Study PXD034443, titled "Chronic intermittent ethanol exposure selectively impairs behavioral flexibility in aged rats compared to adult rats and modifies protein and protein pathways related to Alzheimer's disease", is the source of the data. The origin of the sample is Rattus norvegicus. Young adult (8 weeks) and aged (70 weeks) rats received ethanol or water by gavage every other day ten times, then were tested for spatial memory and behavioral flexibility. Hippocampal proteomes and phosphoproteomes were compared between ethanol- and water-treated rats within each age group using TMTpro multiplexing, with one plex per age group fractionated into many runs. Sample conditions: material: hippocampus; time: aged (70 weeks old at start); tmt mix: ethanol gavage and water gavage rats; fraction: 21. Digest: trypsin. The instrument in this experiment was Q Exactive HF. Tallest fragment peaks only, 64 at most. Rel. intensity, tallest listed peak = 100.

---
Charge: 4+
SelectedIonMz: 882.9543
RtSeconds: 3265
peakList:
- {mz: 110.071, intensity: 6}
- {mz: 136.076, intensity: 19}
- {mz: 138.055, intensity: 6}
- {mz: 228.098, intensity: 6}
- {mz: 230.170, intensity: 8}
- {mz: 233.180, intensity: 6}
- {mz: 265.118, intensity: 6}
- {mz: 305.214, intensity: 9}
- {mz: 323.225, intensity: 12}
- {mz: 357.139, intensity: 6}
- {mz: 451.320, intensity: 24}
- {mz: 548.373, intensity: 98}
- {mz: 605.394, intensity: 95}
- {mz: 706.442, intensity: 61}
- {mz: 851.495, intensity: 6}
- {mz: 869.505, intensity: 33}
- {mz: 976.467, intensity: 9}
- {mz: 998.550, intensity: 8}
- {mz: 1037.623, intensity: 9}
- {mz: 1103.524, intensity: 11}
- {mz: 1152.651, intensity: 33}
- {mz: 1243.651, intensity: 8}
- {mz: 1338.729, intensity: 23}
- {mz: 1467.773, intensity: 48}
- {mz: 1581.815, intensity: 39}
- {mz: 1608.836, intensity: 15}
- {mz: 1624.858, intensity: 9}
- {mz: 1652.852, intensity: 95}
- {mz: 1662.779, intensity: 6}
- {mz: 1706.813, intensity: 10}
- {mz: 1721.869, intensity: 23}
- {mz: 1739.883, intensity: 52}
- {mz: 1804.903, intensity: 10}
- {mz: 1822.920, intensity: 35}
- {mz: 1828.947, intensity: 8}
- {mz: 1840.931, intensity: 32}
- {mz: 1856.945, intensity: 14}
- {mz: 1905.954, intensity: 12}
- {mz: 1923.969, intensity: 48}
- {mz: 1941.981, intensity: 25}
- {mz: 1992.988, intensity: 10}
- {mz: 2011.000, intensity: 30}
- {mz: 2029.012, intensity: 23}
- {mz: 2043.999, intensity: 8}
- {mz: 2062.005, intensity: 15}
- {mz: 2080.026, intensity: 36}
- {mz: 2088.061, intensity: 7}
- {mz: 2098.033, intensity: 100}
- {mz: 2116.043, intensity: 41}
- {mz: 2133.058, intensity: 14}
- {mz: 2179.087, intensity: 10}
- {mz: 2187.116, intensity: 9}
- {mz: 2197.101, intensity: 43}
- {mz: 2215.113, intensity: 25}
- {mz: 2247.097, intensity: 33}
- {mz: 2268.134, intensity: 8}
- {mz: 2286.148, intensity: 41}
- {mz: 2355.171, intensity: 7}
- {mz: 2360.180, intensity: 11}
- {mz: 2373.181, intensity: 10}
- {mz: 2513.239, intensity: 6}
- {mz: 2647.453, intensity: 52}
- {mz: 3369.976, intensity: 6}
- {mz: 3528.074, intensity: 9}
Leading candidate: [TMTpro]-NGEK[TMTpro]DWENASTTSSVASGTEYTGPK[TMTpro]
Estimated confidence: firm, 99%
Runners-up: -
Modifications: a TMTpro tag on the N-terminus, a TMTpro tag on K4 and a TMTpro tag on K25; Formula: C133[13C]21H241N33[15N]6O54; Monoisotopic mass: 3527.7838 Da; Matched intensity: 78%; Cleavages seen: 20 of 24; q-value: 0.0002; Protein match: Calmodulin-regulated spectrin-associated protein 2 (Camsap2, D4AEC2); Order taken from the database: N1-K4, G18-T19
Assignments: imm Y 136.076, internal YT 265.118, tag ion 305.214, y1 451.320, y2 548.373, y3 605.394, y4 706.442, y5-H2O 851.495, y5 869.505, y6 998.550, b4 1037.623, b5 1152.651, y9 1243.651, b6 1338.729, b7 1467.773, b8 1581.815, a9 1624.858, b9 1652.852, b10-H2O 1721.869, b10 1739.883, b11-H2O 1822.920, b11 1840.931, b12-H2O 1923.969, b12 1941.981, b13-H2O 2011.000, b13 2029.012, y18-H2O 2043.999, a14 2088.061, b14-H2O 2098.033, b14 2116.043, a15 2187.116, b15-H2O 2197.101, b15 2215.113, b16-H2O 2268.134, b16 2286.148, b17-H2O 2355.171, b17 2373.181, b19-H2O 2513.239